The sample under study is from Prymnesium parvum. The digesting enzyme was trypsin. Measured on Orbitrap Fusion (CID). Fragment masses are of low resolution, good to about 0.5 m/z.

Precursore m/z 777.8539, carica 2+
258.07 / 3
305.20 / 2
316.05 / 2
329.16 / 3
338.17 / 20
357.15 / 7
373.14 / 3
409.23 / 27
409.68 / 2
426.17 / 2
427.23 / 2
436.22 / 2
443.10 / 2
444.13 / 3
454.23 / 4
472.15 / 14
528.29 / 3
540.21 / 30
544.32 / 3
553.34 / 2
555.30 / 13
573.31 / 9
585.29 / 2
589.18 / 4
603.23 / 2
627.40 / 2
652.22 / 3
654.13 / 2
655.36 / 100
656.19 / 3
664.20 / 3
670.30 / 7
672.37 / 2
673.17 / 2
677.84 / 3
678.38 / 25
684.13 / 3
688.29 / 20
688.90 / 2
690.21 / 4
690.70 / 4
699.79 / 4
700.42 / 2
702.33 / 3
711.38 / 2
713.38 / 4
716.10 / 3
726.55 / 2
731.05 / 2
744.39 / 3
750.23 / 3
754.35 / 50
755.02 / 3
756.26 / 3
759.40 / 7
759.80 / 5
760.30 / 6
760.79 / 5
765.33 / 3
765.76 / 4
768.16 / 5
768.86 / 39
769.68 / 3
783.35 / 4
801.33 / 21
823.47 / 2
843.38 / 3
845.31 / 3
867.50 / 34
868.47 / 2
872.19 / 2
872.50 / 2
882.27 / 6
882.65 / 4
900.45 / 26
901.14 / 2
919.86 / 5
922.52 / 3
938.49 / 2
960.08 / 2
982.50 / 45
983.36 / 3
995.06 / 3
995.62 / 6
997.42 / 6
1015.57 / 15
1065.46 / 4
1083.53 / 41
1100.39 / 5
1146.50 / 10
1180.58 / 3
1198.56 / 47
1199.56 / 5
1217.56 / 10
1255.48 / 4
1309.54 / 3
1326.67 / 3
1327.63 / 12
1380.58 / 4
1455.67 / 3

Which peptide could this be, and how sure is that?
VGAEDTDLVDMAYR
How sure: 99%

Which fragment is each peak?
a4 (329.16), y2 (338.17), b4 (357.15), y3 (409.23), a5 (444.13), b5-H2O (454.23), b5 (472.15), y4 (540.21), b6-H2O (555.30), b6 (573.31), y5 (655.36), y5 M+1 (656.19), b7-H2O (670.30), b7 (688.29), y6 (754.35), parent-H2O²⁺ (768.86), b8-H2O (783.35), b8 (801.33), y7 (867.50), y7 M+1 (868.47), a9 (872.50), b9 (900.45), y8 (982.50), y8 M+1 (983.36), b10-H2O (997.42), b10 (1015.57), y9-H2O (1065.46), y9 (1083.53), b11 (1146.50), y10-H2O (1180.58), y10 (1198.56), b12 (1217.56), y11-H2O (1309.54), y11 (1327.63), y13 (1455.67)

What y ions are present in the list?
y2, y3, y4, y5, y6, y7, y8, y9, y10, y11 and y13.

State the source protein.
Alanine--tRNA ligase (AB1Y20_018732, A0AB34JSZ8), residues 397 to 410.

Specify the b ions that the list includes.
b4, b5, b6, b7, b8, b9, b10, b11 and b12.